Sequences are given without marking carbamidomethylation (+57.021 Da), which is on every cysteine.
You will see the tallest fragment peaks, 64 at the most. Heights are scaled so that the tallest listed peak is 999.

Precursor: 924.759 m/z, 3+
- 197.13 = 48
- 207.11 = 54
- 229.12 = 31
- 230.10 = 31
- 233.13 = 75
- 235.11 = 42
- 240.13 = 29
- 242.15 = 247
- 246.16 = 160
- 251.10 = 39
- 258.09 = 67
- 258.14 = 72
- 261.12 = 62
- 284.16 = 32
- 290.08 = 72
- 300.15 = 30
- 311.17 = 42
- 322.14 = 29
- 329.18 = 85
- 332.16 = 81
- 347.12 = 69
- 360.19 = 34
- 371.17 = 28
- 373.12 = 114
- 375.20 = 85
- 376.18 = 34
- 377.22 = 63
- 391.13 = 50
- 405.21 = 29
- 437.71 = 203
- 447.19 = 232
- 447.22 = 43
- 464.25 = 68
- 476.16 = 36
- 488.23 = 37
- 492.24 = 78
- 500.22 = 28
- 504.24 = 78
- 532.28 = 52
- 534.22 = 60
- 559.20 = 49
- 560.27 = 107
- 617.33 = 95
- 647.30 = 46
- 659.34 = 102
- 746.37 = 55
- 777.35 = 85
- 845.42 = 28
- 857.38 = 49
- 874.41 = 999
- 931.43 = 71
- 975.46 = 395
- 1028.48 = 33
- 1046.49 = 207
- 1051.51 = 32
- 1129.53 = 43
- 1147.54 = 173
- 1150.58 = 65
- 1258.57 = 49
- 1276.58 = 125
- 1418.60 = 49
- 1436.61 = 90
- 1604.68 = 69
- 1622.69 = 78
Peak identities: 246.16 y(2) | 375.20 y(3) | 504.24 y(4) | 617.33 y(5) | 777.35 y(6) | 874.41 y(7) | 437.71 y(7)^2+ | 975.46 y(8) | 488.23 y(8)^2+ | 1046.49 y(9) | 1147.54 y(10) | 1276.58 y(11) | 1436.61 y(12) | 1622.69 y(13) | 242.15 b(3) | 405.21 b(4) | 492.24 b(5) | 1051.51 b(10) | 1150.58 b(11) | 857.38 y(7)-NH3 | 1028.48 y(9)-H2O | 1129.53 y(10)-H2O | 1258.57 y(11)-H2O | 1418.60 y(12)-H2O | 1604.68 y(13)-H2O | 377.22 a(4) | 464.25 a(5) | 207.11 internal-AY-CO | 229.12 internal-DL | 230.10 internal-PC-CO | 233.13 internal-PY-CO | 235.11 internal-AY | 251.10 internal-YS | 258.09 internal-PC | 261.12 internal-PY | 290.08 internal-CE | 300.15 internal-ADL | 322.14 internal-AYS | 332.16 internal-PYA | 347.12 internal-WC | 371.17 internal-PCL | 373.12 internal-CET-H2O | 391.13 internal-CET | 447.19 internal-PYAD | 476.16 internal-WCE | 500.22 internal-PCLE | 560.27 internal-PYADL | 659.34 internal-PYADLV
Match: GLAYSPYADLVWCETATPCLEEAR
Confidence: very high, 99%
Calculated monoisotopic mass: 2771.2571 Da | Share of listed intensity explained: 87% | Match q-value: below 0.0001 | Source protein: Isocitrate lyase (aceA, B6EK68) | Residues: 280-303 | Organism: Aliivibrio salmonicida | Neutral mass: 2771.255 Da

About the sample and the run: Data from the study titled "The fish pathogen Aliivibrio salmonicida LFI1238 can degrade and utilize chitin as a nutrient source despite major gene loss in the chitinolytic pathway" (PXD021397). Material from Aliivibrio salmonicida LFI1238 was analysed. Conditions of this sample: strain: LFI1238; medium: minimal medium with 1% beta-chitin as sole carbon source; time: mid-exponential phase. Digestion was done with trypsin. Run on Q Exactive, fragmented with HCD.